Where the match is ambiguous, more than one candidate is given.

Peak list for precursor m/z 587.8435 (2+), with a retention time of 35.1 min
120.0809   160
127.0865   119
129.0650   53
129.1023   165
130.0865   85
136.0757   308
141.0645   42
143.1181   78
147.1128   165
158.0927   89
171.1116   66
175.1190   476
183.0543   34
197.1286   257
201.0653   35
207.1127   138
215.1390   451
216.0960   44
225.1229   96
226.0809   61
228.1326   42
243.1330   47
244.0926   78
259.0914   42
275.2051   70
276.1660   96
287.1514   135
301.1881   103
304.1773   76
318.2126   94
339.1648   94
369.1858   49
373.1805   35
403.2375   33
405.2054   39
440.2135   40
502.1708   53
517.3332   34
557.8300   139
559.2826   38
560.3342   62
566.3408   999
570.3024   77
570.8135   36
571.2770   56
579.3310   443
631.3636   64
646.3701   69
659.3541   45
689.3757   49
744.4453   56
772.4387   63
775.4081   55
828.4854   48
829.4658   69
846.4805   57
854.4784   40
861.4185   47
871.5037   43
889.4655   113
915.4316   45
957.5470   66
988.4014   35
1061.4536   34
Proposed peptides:
* FRQNLLGK(carb)R: high
Modifications: carbamylation on K8
Error: -0.5 ppm
Share of listed intensity explained: 26%
Bond coverage: 5 of 8
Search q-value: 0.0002
Observed mass: 1173.672 Da
Order not fixed by the main ion series: F1-R2, Q3-L5
Fragment assignments:
imm F 120.0809
y1-NH3 158.0927
y1 175.1190
b2-NH3 287.1514
b2 304.1773
y3 403.2375
precursor-NH3++ 579.3310
a5 631.3636
b5 659.3541
a6 744.4453
b6 772.4387
b7 829.4658
y7-NH3 854.4784
y7 871.5037

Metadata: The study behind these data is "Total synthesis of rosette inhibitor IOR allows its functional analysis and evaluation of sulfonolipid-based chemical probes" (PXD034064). The protease here was trypsin.